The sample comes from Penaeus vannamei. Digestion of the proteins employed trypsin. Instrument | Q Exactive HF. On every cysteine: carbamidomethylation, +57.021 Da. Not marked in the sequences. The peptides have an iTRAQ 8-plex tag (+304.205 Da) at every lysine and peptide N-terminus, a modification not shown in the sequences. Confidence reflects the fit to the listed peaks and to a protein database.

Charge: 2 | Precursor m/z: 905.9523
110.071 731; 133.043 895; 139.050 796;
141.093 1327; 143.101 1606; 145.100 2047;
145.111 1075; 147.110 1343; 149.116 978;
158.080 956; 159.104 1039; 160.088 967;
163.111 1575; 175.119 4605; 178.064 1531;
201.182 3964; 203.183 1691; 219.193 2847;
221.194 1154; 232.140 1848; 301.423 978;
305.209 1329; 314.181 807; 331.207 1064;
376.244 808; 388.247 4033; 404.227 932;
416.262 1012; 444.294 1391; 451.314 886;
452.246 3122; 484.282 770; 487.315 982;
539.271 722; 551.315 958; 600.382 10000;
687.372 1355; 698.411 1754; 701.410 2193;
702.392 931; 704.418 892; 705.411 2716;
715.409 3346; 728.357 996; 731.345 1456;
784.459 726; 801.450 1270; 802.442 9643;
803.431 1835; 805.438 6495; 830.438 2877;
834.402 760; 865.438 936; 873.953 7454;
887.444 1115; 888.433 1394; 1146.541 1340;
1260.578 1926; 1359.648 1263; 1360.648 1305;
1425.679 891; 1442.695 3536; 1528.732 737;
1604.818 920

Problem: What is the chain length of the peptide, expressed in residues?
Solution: 14 residues.

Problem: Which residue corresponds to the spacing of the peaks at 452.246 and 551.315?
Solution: The match is valine (V): gap 99.069, residue mass 99.068.

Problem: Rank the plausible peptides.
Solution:
1. M[Oxidation]VNSNDDN[Deamidated]GVIVGR [0.99]

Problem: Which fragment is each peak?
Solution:
y1 175.12
y2 232.14
y3 331.21
y4 444.29
y6 600.38
y7 715.41
y8 830.44
y11 1146.54
y12 1260.58
y13 1359.65
b1 452.25
b2 551.32
y3-NH3 314.18
b2-CH4SO 487.32
prec-CH4SO^2 873.95
y13 isotope 1360.65

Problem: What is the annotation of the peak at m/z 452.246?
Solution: The peak at m/z 452.246 is assigned to b1, which represents the first residue (M), charge 1+.